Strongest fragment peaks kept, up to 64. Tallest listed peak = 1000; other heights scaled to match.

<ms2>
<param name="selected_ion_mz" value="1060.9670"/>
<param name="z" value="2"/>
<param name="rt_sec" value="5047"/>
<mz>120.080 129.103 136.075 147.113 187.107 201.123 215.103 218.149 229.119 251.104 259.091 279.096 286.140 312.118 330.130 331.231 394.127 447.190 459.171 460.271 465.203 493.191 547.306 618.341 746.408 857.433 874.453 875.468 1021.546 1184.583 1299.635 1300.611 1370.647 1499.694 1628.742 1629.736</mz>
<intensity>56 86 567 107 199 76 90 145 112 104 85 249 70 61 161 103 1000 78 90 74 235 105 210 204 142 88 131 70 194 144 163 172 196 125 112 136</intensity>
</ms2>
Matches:
1) YDDVEEAN[+0.9840]YFQQASELAK (prob. 99%)
Modified residues: deamidation on N8 | Chemical formula: C93H133N21O36 | Monoisotopic mass: 2119.9222 Da | Precursor error: -1.3 ppm | Share of listed intensity explained: 88% | Cleavages seen: 16 of 17 | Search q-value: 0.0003 | Protein match: NADH-ubiquinone oxidoreductase 75 kDa subunit, mitochondrial (Ndufs1, Q66HF1) | Residues: 656-673 | Organism: Rattus norvegicus | Measured neutral mass: 2119.919 Da | Order not shown by the fragments: Y1-D2
Identified fragments: 147.113 -> y1, 218.149 -> y2, 331.231 -> y3, 460.271 -> y4, 547.306 -> y5, 618.341 -> y6, 746.408 -> y7, 874.453 -> y8, 1021.546 -> y9, 1184.583 -> y10, 1299.635 -> y11, 1370.647 -> y12, 1499.694 -> y13, 1628.742 -> y14, 279.096 -> b2, 394.127 -> b3, 493.191 -> b4, 129.103 -> y1-H2O, 201.123 -> y2-NH3, 857.433 -> y8-NH3, 251.104 -> a2, 187.107 -> internal DV-CO, 215.103 -> internal DV, 229.119 -> internal VE, 259.091 -> internal EE, 330.130 -> internal DDV, 459.171 -> internal DDVE, 120.080 -> F immonium, 136.075 -> Y immonium, 1629.736 -> y14 isotope

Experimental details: Derived from Rattus norvegicus. Sample details: material: neonatal cardiomyocyte and sympathetic neuron co-culture cells; treatment: co-culture with sympathetic stellate neurons. Proteolysis was carried out with trypsin. These spectra were measured on Q Exactive.